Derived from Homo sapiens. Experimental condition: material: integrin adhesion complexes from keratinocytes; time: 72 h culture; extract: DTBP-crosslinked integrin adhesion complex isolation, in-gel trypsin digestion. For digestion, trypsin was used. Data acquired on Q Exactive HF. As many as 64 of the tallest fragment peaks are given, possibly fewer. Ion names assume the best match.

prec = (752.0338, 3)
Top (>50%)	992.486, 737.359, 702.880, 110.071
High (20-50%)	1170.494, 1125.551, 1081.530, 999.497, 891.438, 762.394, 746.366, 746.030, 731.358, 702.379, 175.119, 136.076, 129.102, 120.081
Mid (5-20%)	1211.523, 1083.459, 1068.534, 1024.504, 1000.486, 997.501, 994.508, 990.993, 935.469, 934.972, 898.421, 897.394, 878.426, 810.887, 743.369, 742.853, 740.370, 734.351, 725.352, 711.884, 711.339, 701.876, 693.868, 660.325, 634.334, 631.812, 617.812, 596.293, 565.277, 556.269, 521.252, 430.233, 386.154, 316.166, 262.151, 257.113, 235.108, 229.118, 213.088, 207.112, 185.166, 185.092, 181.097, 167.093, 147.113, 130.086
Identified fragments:
175.119: y1 +R
262.151: y2 +S
521.252: y4 +QM
634.334: y5 +L
762.394: y6 +Q
891.438: y7 +E
992.486: y8 +T
565.277: y9(2+) +H
743.369: y13(2+)
878.426: y15(2+) +NR
934.972: y16(2+) +L
999.497: y17(2+) +E
257.113: b2 +(+26)-TE
386.154: b3 +E
898.421: b7
997.501: b8 +V
1068.534: b9 +A
1125.551: b10 +G
631.812: b11(2+) +H
810.887: b14(2+) +TEQ
556.269: y9-H2O(2+)
734.351: y13-H2O(2+)
990.993: y17-NH3(2+)
229.118: a2
746.030: precursor-H2O(3+)
746.366: precursor-NH3(3+)
110.071: Imm-H
935.469: y16(2+) iso1
Top hit: (+26)-TEELNREVAGHTEQLQMSR [medium, 65%]
Measured neutral mass: 2253.080 Da